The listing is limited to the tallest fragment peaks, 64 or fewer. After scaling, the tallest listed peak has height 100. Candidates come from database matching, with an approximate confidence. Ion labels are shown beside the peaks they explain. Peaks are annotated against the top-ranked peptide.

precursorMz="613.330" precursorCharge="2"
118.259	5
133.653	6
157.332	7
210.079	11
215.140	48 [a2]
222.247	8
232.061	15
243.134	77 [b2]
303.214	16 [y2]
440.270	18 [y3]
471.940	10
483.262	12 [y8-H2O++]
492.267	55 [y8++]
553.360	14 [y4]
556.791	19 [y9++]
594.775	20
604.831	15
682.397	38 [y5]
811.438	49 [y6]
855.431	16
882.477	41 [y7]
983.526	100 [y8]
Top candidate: LETAEEIHRK
Confidence: 99%
Modifications: none
Calculated monoisotopic mass: 1224.6463 Da
From protein: tRNA (cytosine(38)-C(5))-methyltransferase (TRDMT1, O14717)
Position in protein: 232-241
Measured neutral mass: 1224.645 Da
Residues the ladder does not order: R9-K10

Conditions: This one is from Homo sapiens. Cleaved with trypsin. The method of fragmentation was HCD.